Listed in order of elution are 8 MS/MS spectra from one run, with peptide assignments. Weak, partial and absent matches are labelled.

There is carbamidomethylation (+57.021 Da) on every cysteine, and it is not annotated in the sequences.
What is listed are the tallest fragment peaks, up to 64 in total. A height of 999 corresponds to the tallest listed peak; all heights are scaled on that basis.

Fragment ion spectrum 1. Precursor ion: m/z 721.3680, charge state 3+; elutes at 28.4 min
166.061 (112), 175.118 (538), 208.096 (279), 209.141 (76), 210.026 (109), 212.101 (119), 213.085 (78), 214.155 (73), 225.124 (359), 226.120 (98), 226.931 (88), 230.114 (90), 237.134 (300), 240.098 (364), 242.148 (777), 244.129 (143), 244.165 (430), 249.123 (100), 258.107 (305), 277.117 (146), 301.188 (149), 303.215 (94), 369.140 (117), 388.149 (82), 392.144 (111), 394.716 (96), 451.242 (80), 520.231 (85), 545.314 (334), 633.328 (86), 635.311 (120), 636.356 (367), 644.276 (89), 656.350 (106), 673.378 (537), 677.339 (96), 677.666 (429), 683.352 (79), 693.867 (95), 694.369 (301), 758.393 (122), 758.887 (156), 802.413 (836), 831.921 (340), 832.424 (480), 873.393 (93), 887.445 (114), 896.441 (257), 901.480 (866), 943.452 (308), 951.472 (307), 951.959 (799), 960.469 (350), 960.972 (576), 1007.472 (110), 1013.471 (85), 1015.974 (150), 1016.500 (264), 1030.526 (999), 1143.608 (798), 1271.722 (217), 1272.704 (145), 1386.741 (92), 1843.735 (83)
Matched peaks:
| m/z | ion |
|---|---|
| 175.118 | y1 +R |
| 303.215 | y2 +K |
| 545.314 | y4 +QN |
| 673.378 | y5 +Q |
| 802.413 | y6 +E |
| 901.480 | y7 +V |
| 451.242 | y7++ |
| 1030.526 | y8 +E |
| 1143.608 | y9 +L |
| 1271.722 | y10 +K |
| 636.356 | y10++ |
| 1386.741 | y11 +D |
| 693.867 | y11++ |
| 758.393 | y12++ +E |
| 831.921 | y13++ +F |
| 896.441 | y14++ +E |
| 960.469 | y15++ +Q |
| 242.148 | b2 +LQ |
| 656.350 | y5-NH3 |
| 887.445 | y14-H2O++ |
| 951.472 | y15-H2O++ |
| 951.959 | y15-NH3++ |
| 1015.974 | y16-NH3++ |
| 225.124 | b2-NH3 |
| 214.155 | a2 |
| 230.114 | internal QE-CO |
| 240.098 | internal QE-H2O |
| 244.129 | internal DK |
| 249.123 | internal EF-CO |
| 258.107 | internal QE |
| 277.117 | internal EF |
| 392.144 | internal FED |
| 694.369 | y11++ M+1 |
| 832.424 | y13++ M+1 |
| 960.972 | y15++ M+1 |
Match: LQQEFEDKLEVEQQNKR at M+1 (confidence 90%)
Modifications: none | Chemical formula: C92H149N27O33 | Matched intensity: 74% | From protein: Unconventional myosin-XVIIIa (MYO18A, Q92614) | Measured neutral mass: 2161.082 Da (M+1 peak)

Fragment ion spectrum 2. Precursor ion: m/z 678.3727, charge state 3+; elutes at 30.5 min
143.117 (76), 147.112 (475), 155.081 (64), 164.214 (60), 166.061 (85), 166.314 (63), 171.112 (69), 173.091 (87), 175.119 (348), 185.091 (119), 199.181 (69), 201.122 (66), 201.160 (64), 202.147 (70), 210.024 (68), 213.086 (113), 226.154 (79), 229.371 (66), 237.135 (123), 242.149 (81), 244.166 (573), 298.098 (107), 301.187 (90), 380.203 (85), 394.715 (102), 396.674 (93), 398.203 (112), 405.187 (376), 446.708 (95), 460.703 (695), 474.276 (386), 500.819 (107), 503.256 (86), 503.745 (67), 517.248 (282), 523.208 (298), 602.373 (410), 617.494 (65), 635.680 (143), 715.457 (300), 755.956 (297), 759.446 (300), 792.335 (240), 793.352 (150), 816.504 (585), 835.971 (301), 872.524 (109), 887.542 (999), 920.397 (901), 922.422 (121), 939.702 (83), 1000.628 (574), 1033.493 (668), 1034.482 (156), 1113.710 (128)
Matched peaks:
| m/z | ion |
|---|---|
| 147.112 | y1 +K |
| 474.276 | y4 +NGR |
| 602.373 | y5 +K |
| 715.457 | y6 +L |
| 816.504 | y7 +T |
| 887.542 | y8 +A |
| 1000.628 | y9 +I |
| 500.819 | y9++ |
| 1113.710 | y10 +L |
| 755.956 | y14++ |
| 835.971 | y15++ +C |
| 523.208 | b5 |
| 396.674 | b8++ +PTA |
| 920.397 | b9 +Q |
| 460.703 | b9++ |
| 1033.493 | b10 +L |
| 517.248 | b10++ |
| 155.081 | internal GP |
| 173.091 | internal TA |
| 242.149 | internal QL |
| 298.098 | internal HC |
| 398.203 | internal PTAQ |
Match: AGPHCPTAQLIATLKNGRK (confidence 99%)
Modifications: only the fixed ones | Chemical formula: C87H149N29O25S | Precursor mass error: -1.8 ppm | Matched intensity: 64% | Measured neutral mass: 2032.096 Da

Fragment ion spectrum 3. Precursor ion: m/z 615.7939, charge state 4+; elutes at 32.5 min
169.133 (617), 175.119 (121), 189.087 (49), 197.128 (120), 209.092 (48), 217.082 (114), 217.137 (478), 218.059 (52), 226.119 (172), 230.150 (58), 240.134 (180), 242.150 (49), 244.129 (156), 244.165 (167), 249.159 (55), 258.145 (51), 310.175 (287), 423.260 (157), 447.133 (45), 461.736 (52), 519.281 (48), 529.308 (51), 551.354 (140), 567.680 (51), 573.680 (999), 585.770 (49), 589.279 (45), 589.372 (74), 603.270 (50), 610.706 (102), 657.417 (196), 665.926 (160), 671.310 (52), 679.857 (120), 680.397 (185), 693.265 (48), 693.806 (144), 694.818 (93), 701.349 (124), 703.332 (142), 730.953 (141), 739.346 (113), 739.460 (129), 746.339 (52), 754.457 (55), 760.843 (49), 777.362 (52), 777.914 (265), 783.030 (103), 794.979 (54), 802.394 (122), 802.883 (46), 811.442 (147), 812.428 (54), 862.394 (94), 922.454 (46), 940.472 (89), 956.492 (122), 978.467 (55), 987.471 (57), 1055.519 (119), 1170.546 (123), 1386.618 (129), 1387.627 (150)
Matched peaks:
| m/z | ion |
|---|---|
| 310.175 | y2 +YK |
| 423.260 | y3 +L |
| 551.354 | y4 +K |
| 680.397 | y5 +E |
| 811.442 | y6 +M |
| 940.472 | y7 +E |
| 1055.519 | y8 +D |
| 1170.546 | y9 +D |
| 585.770 | y9++ |
| 1386.618 | y11 +SE |
| 693.806 | y11++ |
| 922.454 | y15++ |
| 739.346 | y18+++ +DKE |
| 783.030 | y19+++ +M |
| 746.339 | b6 |
| 703.332 | b12++ |
| 760.843 | b13++ +D |
| 461.736 | y7-H2O++ |
| 1387.627 | b12-H2O |
| 694.818 | b12-NH3++ |
| 217.137 | a2 |
| 447.133 | internal SEDD |
Match: IMDKEETKVSEDDEMEKLYK (confidence 99%)
Modifications: none | Chemical formula: C104H170N24O40S2 | Precursor mass error: +0.7 ppm | Matched intensity: 35% | Measured neutral mass: 2459.146 Da

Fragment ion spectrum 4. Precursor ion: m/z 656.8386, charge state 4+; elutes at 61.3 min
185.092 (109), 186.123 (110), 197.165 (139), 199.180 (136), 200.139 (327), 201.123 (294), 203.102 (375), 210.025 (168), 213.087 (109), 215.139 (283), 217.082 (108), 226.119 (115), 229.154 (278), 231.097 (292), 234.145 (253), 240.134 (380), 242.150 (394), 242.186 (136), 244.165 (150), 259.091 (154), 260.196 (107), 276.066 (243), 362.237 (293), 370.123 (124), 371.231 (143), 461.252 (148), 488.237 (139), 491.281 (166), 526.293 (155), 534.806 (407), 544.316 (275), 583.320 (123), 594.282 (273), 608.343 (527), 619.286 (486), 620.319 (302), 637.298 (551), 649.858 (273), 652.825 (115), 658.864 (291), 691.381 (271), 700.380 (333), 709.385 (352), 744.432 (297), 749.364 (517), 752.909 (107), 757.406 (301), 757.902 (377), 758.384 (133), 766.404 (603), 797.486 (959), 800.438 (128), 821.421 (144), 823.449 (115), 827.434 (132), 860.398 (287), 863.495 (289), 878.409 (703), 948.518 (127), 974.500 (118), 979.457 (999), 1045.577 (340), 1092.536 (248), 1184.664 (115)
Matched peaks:
| m/z | ion |
|---|---|
| 234.145 | y2 +SK |
| 362.237 | y3 +K |
| 491.281 | y4 +E |
| 620.319 | y5 +E |
| 749.364 | y6 +E |
| 878.409 | y7 +E |
| 979.457 | y8 +T |
| 1092.536 | y9 +L |
| 242.186 | b2 +KL |
| 534.806 | b9++ |
| 608.343 | b10++ +F |
| 658.864 | b11++ +T |
| 709.385 | b12++ +T |
| 766.404 | b13++ +N |
| 860.398 | y7-H2O |
| 526.293 | b9-NH3++ |
| 649.858 | b11-H2O++ |
| 700.380 | b12-H2O++ |
| 757.406 | b13-H2O++ |
| 757.902 | b13-NH3++ |
| 185.092 | internal TT-H2O |
| 203.102 | internal TT |
| 213.087 | internal TE-H2O |
| 215.139 | internal LT |
| 231.097 | internal TE |
| 259.091 | internal EE |
Match: KLLEDRIAEFTTNLTEEEEKSK at M+1 (confidence 75%); KLLEDRIAEFTTN(deam)LTEEEEKSK (confidence 15%)
From protein: Myosin-9 (MYH9, P35579) | Measured neutral mass: 2623.325 Da (M+1 peak)

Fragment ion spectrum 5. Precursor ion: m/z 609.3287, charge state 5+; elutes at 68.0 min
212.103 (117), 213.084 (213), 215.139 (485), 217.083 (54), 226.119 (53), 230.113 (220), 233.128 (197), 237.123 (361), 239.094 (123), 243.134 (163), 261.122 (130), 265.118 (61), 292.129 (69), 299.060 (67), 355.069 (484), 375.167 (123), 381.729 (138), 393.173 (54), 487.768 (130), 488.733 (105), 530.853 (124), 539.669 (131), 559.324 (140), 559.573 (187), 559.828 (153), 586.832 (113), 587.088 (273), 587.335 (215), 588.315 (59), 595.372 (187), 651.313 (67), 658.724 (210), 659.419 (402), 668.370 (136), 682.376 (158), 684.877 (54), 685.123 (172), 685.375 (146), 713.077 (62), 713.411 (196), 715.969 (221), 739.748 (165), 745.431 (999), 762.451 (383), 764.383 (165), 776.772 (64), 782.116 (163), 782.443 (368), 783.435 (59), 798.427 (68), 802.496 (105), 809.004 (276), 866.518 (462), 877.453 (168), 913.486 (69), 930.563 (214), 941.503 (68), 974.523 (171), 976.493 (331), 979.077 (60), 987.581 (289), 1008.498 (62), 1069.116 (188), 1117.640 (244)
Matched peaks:
| m/z | ion |
|---|---|
| 530.853 | y8++ |
| 595.372 | y9++ +E |
| 659.419 | y10++ +K |
| 715.969 | y11++ +I |
| 809.004 | y12++ +W |
| 539.669 | y12+++ |
| 866.518 | y13++ +D |
| 930.563 | y14++ +K |
| 987.581 | y15++ +N |
| 658.724 | y15+++ |
| 1069.116 | y16++ +Y |
| 713.077 | y16+++ |
| 1117.640 | y17++ +P |
| 745.431 | y17+++ |
| 802.496 | y6-NH3 |
| 979.077 | y15-NH3++ |
| 375.167 | internal PYN |
| 393.173 | internal QTY |
| 713.411 | y16+++ M+1 |
Match: ADTQTYQPYNKDWIKEKIYVLLRR at M+1 (confidence 85%); none of these (confidence 15%)
Modifications: none | Chemical formula: C140H217N37O39 | Matched intensity: 38% | From protein: Enhancer of rudimentary homolog (ERH, P84090) | Measured neutral mass: 3041.607 Da (M+1 peak)

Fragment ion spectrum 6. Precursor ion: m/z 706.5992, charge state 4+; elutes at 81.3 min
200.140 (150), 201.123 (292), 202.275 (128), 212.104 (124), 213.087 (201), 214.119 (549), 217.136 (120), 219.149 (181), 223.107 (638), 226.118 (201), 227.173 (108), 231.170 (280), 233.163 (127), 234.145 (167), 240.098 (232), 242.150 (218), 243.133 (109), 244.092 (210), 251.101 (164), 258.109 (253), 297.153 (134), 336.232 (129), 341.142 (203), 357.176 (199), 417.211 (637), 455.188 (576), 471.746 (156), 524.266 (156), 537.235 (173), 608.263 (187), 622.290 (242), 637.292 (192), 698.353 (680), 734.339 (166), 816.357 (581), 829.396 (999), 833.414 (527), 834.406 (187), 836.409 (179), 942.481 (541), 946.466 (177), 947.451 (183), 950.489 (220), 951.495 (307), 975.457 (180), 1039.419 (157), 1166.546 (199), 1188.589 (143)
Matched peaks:
| m/z | ion |
|---|---|
| 234.145 | y2 +SK |
| 537.235 | y5 +GDM |
| 608.263 | y6 +A |
| 946.466 | y9 +LQP |
| 1166.546 | y11 +GY |
| 698.353 | b6 |
| 829.396 | b7 +M |
| 942.481 | b8 +I |
| 471.746 | b8++ |
| 816.357 | y8-NH3 |
| 226.118 | internal PAG |
| 244.092 | internal AGD |
| 297.153 | internal QPA |
| 341.142 | internal PAGD |
| 357.176 | internal LNE |
Match: NRQEGLMIASSLLNEGYLQPAGDMSK at M+1 (confidence 85%); none of these (confidence 15%)
Modifications: none | Chemical formula: C119H196N34O41S2 | Matched intensity: 37% | From protein: Pleckstrin (PLEK, P08567) | Measured neutral mass: 2822.368 Da (M+1 peak)

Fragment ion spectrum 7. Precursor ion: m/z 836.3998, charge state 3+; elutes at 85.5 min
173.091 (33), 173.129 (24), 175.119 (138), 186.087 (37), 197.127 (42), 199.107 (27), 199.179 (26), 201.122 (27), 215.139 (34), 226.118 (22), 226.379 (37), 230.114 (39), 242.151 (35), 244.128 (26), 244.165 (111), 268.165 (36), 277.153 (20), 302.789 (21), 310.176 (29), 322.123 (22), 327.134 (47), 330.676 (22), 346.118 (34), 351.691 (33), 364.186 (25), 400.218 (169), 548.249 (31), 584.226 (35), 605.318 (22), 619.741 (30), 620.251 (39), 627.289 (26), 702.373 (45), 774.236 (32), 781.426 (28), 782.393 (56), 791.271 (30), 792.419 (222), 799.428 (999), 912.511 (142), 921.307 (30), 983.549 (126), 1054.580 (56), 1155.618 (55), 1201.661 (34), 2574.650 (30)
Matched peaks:
| m/z | ion |
|---|---|
| 175.119 | y1 +R |
| 605.318 | y5 |
| 702.373 | y6 +P |
| 351.691 | y6++ |
| 799.428 | y7 +P |
| 400.218 | y7++ |
| 912.511 | y8 +I |
| 983.549 | y9 +A |
| 1054.580 | y10 +A |
| 1155.618 | y11 +T |
| 186.087 | b2 +AN |
| 346.118 | b3 +C |
| 791.271 | b7 |
| 781.426 | y7-H2O |
| 782.393 | y7-NH3 |
| 774.236 | b7-NH3 |
| 921.307 | b8-NH3 |
| 173.091 | internal TA |
| 173.129 | internal SL-CO |
| 197.127 | internal LT-H2O |
| 201.122 | internal SL |
| 215.139 | internal LT |
| 226.118 | internal TAA-H2O |
| 230.114 | internal TQ |
| 244.128 | internal TAA |
Match: ANCSDNEFTQALTAAIPPESLTR at M+1 (confidence 90%)
Modifications: only the fixed ones | Chemical formula: C105H168N30O39S | Matched intensity: 72% | From protein: MICOS complex subunit MIC60 (IMMT, Q16891) | Measured neutral mass: 2506.178 Da (M+1 peak)

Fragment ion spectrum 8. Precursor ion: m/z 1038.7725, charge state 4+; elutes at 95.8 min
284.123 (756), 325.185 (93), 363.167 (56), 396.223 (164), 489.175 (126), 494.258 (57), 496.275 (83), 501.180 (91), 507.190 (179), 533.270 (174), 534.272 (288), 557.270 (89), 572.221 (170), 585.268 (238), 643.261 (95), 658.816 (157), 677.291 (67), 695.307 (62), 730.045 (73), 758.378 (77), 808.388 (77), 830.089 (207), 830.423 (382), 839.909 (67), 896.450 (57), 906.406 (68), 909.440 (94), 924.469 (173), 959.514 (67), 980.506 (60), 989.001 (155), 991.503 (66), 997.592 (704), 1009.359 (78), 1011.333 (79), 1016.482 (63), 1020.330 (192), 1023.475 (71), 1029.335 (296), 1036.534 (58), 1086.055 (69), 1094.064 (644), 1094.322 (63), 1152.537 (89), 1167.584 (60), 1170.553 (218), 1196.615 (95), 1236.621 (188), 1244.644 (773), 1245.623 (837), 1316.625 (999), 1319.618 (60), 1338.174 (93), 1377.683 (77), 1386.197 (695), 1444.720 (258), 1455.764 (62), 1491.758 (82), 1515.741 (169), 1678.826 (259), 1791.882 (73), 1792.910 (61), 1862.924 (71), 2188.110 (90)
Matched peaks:
| m/z | ion |
|---|---|
| 534.272 | y4 |
| 906.406 | y7 +QED |
| 1316.625 | y11 |
| 658.816 | y11++ |
| 1444.720 | y12 +K |
| 1515.741 | y13 +A |
| 758.378 | y13++ |
| 1678.826 | y14 +Y |
| 839.909 | y14++ |
| 1791.882 | y15 +I |
| 896.450 | y15++ |
| 1862.924 | y16 +A |
| 989.001 | y17++ +N |
| 1094.064 | y19++ +PL |
| 1167.584 | y20++ +F |
| 1244.644 | y22++ +PG |
| 830.089 | y22+++ |
| 1386.197 | y25++ +PGE |
| 924.469 | y25+++ |
| 695.307 | b6 |
| 808.388 | b7 +I |
| 909.440 | b8 +T |
| 1023.475 | b9 +N |
| 1170.553 | b10 +F |
| 1016.482 | y8-H2O |
| 1036.534 | y18-H2O++ |
| 1377.683 | y25-NH3++ |
| 507.190 | b4-H2O |
| 677.291 | b6-H2O |
| 1152.537 | b10-H2O |
| 284.123 | internal PGE |
| 325.185 | internal PLN |
| 363.167 | internal TNF |
| 396.223 | internal PLNA |
| 494.258 | internal PIPGE |
| 585.268 | internal PGEPGF |
| 830.423 | y22+++ M+1 |
Match: EMYTLGITNFPIPGEPGFPLNAIYAKPANKQEDEVMR at M+1 (confidence 90%)
Modifications: none | Chemical formula: C188H288N46O56S2 | Matched intensity: 66% | From protein: Actin-related protein 2/3 complex subunit 3 (ARPC3, O15145) | Measured neutral mass: 4151.061 Da (M+1 peak)

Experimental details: The sample was obtained from Homo sapiens. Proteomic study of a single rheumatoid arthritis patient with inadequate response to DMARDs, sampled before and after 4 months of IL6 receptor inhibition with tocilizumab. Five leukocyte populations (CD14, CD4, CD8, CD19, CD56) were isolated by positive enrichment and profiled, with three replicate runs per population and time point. The sample: clinical group: rheumatoid arthritis; material: CD4+ T cells; method: LC-MS/MS Q Exactive. The protease used was trypsin. Fragmented by HCD.